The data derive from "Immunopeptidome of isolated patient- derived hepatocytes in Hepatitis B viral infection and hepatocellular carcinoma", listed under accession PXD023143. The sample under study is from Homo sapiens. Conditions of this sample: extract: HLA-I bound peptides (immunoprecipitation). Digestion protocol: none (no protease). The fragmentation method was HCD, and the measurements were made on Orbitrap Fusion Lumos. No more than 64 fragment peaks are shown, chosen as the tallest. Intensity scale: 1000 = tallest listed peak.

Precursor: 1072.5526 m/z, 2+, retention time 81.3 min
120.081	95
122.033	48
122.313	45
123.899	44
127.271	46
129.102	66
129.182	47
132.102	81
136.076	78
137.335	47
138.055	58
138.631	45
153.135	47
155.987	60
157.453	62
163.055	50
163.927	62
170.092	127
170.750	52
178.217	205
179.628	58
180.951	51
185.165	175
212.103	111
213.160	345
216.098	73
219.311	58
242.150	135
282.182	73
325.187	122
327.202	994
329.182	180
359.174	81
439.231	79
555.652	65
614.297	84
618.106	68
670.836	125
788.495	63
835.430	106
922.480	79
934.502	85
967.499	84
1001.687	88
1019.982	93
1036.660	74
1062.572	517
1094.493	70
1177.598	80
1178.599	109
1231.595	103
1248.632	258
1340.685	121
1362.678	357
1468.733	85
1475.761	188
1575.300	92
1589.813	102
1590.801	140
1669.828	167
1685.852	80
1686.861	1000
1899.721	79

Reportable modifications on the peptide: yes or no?
No modifications to list.

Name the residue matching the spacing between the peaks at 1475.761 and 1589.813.
Difference 114.052, in line with asparagine (N) (residue mass 114.043).

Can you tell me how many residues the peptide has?
19 amino acid residues.

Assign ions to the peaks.
132.102 y1 +L, 1062.572 y9, 1177.598 y10 +D, 1248.632 y11 +A, 1362.678 y12 +N, 1475.761 y13 +L, 1589.813 y14 +N, 1686.861 y15 +P, 213.160 b2 +VL, 327.202 b3 +N, 967.499 b9, 329.182 y3-H2O, 1669.828 y15-NH3, 185.165 a2, 212.103 PN internal, 216.098 QS internal, 242.150 IQ internal, 325.187 PNL internal, 359.174 LNM internal, 439.231 PNLN internal, 120.081 Imm-F, 1178.599 y10+i

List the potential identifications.
VLNMPNLNADQRNGFIQSL, probability 99%

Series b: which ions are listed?
b2, b3 and b9.

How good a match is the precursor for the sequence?
From the calculated m/z, 1072.5495, an error of +2.9 ppm follows.

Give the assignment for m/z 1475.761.
m/z 1475.761 represents y13, namely the last 13 residues (LNADQRNGFIQSL), charge 1+.

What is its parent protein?
Immunoglobulin G-binding protein A (spa, P38507, Staphylococcus aureus), residues 50 to 68.